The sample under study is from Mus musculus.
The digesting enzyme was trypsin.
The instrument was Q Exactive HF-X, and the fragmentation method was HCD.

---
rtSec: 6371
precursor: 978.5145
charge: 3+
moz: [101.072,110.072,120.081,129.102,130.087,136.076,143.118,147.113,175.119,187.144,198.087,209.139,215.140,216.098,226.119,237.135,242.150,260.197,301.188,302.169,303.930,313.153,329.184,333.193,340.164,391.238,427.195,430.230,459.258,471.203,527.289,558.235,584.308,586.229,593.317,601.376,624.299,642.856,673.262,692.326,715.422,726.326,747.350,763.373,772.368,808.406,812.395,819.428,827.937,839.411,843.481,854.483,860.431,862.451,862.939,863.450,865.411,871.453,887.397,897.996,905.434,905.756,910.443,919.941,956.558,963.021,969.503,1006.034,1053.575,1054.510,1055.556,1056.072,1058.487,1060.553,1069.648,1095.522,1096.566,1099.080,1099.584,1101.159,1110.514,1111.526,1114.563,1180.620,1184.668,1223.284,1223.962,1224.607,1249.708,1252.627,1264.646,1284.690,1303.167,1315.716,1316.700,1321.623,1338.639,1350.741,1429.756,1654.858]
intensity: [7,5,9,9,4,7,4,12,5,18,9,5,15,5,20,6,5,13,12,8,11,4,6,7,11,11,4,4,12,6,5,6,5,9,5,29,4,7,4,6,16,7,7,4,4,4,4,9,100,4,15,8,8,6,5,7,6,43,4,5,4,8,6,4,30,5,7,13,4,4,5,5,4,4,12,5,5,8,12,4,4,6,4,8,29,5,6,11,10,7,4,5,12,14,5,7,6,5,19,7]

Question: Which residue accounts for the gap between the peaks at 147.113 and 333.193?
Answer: Gap 186.080: tryptophan (W), residue mass 186.079.

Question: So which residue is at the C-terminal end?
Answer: Lysine (K)

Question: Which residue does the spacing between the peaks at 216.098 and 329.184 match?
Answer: The difference is 113.086, which corresponds to leucine or isoleucine (L/I), residue mass 113.084.

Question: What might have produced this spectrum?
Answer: ASGITGSYSVSESPLFTPVHLNSGLVWK
Assignment confidence: highly likely
Not ruled out: -

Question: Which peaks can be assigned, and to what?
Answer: y(1) +K at 147.113, y(2) +W at 333.193, y(9) at 1053.575, y(9)(2+) at 527.289, y(11) +PV at 1249.708, y(12) +T at 1350.741, y(15)(2+) +PLF at 854.483, y(16)(2+) +S at 897.996, y(18)(2+) +SE at 1006.034, y(19)(2+) +V at 1055.556, y(20)(2+) +S at 1099.080, y(21)(2+) +Y at 1180.620, y(23)(2+) +GS at 1252.627, y(24)(2+) +T at 1303.167, b(3) +ASG at 216.098, b(4) +I at 329.184, b(5) +T at 430.230, y(1)-18 at 129.102, y(1)-17 at 130.087, b(3)-18 at 198.087, b(10)-18 at 905.434, b(22)-17(2+) at 1114.563, a(4) at 301.188, imm. H at 110.072, imm. F at 120.081, imm. Y at 136.076, y(20)(2+) isotope at 1099.584

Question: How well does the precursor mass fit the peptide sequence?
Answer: From the calculated m/z, 978.5063, an error of +8.4 ppm follows.

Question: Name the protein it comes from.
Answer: Mitotic interactor and substrate of PLK1 (Misp, Q9D279), residues 560 to 587.

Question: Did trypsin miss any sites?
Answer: Count: 0.